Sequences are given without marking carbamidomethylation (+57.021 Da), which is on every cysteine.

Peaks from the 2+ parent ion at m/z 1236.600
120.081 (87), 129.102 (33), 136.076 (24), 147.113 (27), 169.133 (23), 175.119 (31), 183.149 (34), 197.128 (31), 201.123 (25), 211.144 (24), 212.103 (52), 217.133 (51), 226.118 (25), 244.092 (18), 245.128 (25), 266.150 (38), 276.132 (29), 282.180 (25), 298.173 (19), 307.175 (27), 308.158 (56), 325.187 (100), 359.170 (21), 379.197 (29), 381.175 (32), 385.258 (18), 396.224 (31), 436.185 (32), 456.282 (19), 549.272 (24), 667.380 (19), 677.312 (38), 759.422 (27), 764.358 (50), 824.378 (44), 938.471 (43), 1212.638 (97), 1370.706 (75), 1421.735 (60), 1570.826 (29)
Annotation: y1 +K at 147.11; y6 at 677.31; y7 +F at 824.38; b2 +NP at 212.10; b3 +I at 325.19; b4 +A at 396.22; y1-H2O at 129.10; b3-H2O at 307.18; b3-NH3 at 308.16; b4-NH3 at 379.20; internal-PIA at 282.18; internal-PVT at 298.17; Imm-F at 120.08; Imm-Y at 136.08
Possible sequences: {"NPIASFDSGYPVTSVLFNDTAEK": 0.90}
Formula: C111H166N26O38
Theoretical neutral mass: 2471.1856 Da
Intensity explained: 40%
Backbone bonds with an ion: 6 of 22
Residues whose order the peaks leave open: N1-P2, S5-L16, N18-E22

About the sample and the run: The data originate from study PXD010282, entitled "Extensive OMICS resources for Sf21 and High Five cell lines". The study's record names Spodoptera frugiperda and Trichoplusia ni. Sample details: strain: Sf21; material: cells; extract: tryptic peptides, high pH reversed-phase prefractionated; method: MaxQuant Andromeda peak list, HCD FTMS. Digestion was done with trypsin. These are deconvoluted peaks, so an ion of higher charge, the precursor included, can appear at its 1+ m/z.